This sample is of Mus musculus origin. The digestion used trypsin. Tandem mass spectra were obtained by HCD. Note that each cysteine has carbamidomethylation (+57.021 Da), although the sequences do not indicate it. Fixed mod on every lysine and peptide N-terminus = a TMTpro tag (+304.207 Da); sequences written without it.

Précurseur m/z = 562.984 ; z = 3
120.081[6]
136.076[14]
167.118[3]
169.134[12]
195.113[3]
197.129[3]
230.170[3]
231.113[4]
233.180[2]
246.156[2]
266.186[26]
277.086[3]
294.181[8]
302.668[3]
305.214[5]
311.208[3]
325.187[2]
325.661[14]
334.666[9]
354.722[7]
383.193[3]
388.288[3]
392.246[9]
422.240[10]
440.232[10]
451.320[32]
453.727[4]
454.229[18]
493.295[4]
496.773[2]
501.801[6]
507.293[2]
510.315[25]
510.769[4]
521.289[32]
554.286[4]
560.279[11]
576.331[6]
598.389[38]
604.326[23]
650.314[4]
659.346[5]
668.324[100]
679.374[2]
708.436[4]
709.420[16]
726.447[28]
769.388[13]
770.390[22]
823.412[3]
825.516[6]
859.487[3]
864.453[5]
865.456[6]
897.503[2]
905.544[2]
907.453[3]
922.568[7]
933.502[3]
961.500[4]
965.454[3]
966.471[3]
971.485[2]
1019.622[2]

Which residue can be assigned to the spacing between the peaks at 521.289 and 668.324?
The residue matching the gap of 147.035 is methionine (M) with oxidation, residue mass 147.035.

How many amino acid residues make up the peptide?
9 residues in total.

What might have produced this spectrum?
#1 SEM(+15.99)PPVQFK [99%]

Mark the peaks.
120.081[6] [F immonium]
136.076[14] [?]
167.118[3] [internal-PP-CO]
169.134[12] [internal-PV-CO]
195.113[3] [internal-PP]
197.129[3] [internal-PV]
230.170[3] [?]
231.113[4] [?]
233.180[2] [?]
246.156[2] [?]
266.186[26] [?]
277.086[3] [internal-EM(+15.99)]
294.181[8] [internal-PPV]
302.668[3] [?]
305.214[5] [intact tag]
311.208[3] [?]
325.187[2] [internal-PVQ]
325.661[14] [?]
334.666[9] [?]
354.722[7] [?]
383.193[3] [?]
388.288[3] [?]
392.246[9] [b1]
422.240[10] [internal-PPVQ]
440.232[10] [?]
451.320[32] [y1]
453.727[4] [?]
454.229[18] [?]
493.295[4] [a2]
496.773[2] [?]
501.801[6] [y6-NH3(2+)]
507.293[2] [?]
510.315[25] [y6(2+)]
510.769[4] [?]
521.289[32] [b2]
554.286[4] [?]
560.279[11] [?]
576.331[6] [?]
598.389[38] [y2]
604.326[23] [b3-CH4SO]
650.314[4] [b3-H2O]
659.346[5] [?]
668.324[100] [b3]
679.374[2] [?]
708.436[4] [y3-H2O]
709.420[16] [y3-NH3]
726.447[28] [y3]
769.388[13] [?]
770.390[22] [?]
823.412[3] [?]
825.516[6] [y4]
859.487[3] [?]
864.453[5] [?]
865.456[6] [?]
897.503[2] [b6-CH4SO]
905.544[2] [y5-NH3]
907.453[3] [?]
922.568[7] [y5]
933.502[3] [a6]
961.500[4] [b6]
965.454[3] [?]
966.471[3] [?]
971.485[2] [?]
1019.622[2] [y6]